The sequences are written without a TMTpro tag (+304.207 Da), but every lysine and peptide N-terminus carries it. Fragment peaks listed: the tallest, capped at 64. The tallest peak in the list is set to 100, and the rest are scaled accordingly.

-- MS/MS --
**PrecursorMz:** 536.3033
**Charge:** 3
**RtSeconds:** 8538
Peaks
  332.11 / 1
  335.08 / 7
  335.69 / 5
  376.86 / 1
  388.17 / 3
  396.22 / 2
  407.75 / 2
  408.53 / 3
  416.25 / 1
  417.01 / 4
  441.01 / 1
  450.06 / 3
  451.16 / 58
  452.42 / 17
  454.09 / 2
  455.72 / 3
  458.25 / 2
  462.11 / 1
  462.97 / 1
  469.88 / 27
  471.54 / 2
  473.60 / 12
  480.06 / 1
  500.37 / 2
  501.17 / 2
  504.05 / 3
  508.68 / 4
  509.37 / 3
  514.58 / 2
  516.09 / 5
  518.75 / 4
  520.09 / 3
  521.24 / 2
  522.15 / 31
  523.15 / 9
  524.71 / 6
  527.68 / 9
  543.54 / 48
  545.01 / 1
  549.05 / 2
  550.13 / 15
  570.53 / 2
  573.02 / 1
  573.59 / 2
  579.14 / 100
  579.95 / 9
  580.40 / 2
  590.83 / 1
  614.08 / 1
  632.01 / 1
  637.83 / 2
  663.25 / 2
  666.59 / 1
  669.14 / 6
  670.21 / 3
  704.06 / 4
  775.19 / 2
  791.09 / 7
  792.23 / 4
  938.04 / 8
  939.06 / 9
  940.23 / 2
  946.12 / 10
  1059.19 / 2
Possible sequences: {"EVEEFFAK": "99%"}
Mods: only the fixed ones | Precursor error: -1.2 ppm | Share of listed intensity explained: 66% | Cleavages seen: 5 of 7 | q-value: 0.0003 | Measured neutral mass: 1605.888 Da | Order taken from the database: E1-E3
Ions assigned: {"y3++": 335.08, "y4++": 408.53, "y1": 451.16, "b5++": 469.88, "y5++": 473.60, "y2-H2O": 504.05, "y2": 522.15, "y2 iso1": 523.15, "b6++": 543.54, "b7++": 579.14, "y3": 669.14, "y3 iso1": 670.21, "b4": 791.09, "b4 iso1": 792.23, "b5": 938.04}

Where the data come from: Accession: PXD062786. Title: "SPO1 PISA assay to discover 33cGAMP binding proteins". The sample was prepared from Bacillus phage SPO1. Conditions of this sample: material: phage-infected cell lysate; extract: soluble protein after heat treatment (PISA); multiplexed conditions: buffer control, 3′3′-cGAMP 200 µM, 3′3′-cGG 200 µM; heat gradient 48–58 °C. Enzymatic digestion was performed using trypsin. Instrument and fragmentation method: Orbitrap Eclipse, CID. Low-resolution MS/MS; allow 0.5 m/z on fragment masses.